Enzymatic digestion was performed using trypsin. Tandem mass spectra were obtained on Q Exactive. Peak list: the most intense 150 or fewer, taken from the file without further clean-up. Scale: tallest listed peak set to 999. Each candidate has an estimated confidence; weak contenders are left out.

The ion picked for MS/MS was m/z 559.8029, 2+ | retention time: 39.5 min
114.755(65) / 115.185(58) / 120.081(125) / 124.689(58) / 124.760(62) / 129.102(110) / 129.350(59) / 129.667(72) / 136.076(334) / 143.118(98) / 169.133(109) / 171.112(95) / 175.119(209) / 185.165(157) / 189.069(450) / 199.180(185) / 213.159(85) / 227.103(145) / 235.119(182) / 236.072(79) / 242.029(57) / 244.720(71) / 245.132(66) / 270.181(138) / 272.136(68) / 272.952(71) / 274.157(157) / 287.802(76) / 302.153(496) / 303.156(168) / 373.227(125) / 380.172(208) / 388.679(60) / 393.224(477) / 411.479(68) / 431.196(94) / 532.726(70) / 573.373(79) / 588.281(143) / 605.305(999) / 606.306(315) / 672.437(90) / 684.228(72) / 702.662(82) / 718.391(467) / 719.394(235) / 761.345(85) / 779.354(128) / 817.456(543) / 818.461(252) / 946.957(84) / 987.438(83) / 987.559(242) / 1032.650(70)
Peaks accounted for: 175.119 is y(1), 393.224 is y(3), 605.305 is y(5), 718.391 is y(6), 817.456 is y(7), 987.559 is y(9), 189.069 is b(2), 302.153 is b(3), 588.281 is y(5)-NH3, 274.157 is a(3), 143.118 is int. GI-CO, 171.112 is int. GI, 185.165 is int. IV-CO, 213.159 is int. IV, 270.181 is int. GIV, 431.196 is int. PDFA, 120.081 is imm. F, 303.156 is b(3) isotope, 606.306 is y(5) isotope, 719.394 is y(6) isotope, 818.461 is y(7) isotope
ID: MGIVIPDFAR 0.99
Modifications: none
Molecular formula: C51H83N13O13S
Error: -3.7 ppm
Explained intensity: 65%
Neutral mass: 1117.591 Da
Specificity: one end was not made by the enzyme
Residues whose order the peaks leave open: P6-D7, F8-A9